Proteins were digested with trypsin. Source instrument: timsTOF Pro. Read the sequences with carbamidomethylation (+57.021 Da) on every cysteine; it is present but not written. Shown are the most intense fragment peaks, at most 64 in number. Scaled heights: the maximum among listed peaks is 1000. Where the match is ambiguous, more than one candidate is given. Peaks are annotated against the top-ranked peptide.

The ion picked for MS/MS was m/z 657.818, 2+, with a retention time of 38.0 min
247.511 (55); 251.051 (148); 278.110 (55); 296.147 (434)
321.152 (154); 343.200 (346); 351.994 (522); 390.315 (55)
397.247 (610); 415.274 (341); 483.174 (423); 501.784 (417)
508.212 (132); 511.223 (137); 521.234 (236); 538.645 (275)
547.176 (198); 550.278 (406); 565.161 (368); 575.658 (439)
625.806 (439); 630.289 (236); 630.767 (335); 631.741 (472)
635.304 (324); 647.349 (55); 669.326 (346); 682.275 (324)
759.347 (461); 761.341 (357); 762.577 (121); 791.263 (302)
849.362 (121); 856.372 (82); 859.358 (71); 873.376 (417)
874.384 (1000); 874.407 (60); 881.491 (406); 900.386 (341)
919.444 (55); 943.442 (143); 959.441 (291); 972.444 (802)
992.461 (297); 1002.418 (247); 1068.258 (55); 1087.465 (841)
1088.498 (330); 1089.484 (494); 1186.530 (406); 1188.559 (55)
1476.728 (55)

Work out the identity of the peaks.
630.289 → y4
873.376 → y6
972.444 → y7
1087.465 → y8
1186.530 → y9
343.200 → b3
321.152 → y2-NH3
959.441 → b8-H2O

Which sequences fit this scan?
#1 KVDVNEEYYR (prob. 99%)

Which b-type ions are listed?
b3.